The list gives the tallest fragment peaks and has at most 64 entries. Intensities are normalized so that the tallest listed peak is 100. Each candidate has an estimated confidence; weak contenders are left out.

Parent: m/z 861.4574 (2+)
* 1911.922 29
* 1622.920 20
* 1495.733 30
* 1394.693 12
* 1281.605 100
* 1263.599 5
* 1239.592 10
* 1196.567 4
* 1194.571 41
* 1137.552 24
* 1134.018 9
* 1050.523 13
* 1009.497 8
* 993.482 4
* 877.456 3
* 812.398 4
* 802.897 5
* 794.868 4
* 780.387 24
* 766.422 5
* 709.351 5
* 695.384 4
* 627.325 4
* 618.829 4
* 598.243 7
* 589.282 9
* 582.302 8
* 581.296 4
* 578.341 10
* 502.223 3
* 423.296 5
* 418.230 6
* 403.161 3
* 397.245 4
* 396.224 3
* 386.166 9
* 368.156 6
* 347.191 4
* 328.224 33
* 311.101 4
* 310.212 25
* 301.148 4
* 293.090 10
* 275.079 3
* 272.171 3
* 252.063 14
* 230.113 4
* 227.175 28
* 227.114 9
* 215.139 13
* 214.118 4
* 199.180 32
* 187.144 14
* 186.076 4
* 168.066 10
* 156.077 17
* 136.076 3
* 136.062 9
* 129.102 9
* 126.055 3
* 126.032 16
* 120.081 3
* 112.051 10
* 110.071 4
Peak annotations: y3 +AEK (347.191); y4 +A (418.230); y5 +Y (581.296); y6 +Q (709.351); y7 +A (780.387); y10 +GNV (1050.523); y11 +S (1137.552); y12 +G (1194.571); y13 +S (1281.605); y14 +I (1394.693); y15 +T (1495.733); b2 +II (227.175); b3 +T (328.224); y1-H2O (129.102); y12-NH3++ (589.282); y13-H2O (1263.599); b3-H2O (310.212); b4-H2O (423.296); a2 (199.180); internal-IT-CO (187.144); internal-NV (214.118); internal-IT (215.139); imm. Y (136.076)
Likeliest peptide: IITISGSGNVAQYAAEK (prob. 0.99)
PTMs: none
Molecular formula: C75H124N20O26
Precursor mass error: +0.4 ppm
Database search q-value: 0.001
Species: Exaiptasia diaphana
Observed mass: 1720.900 Da
Stretches of unproven order: G8-V10, A15-K17

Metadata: The analysed material came from Exaiptasia diaphana. Sample conditions: material: whole anemones; extract: TiO2 phosphopeptide enrichment after high pH fractionation. Protease: trypsin. Fragment peaks have been charge-reduced to 1+ wherever their charge could be determined.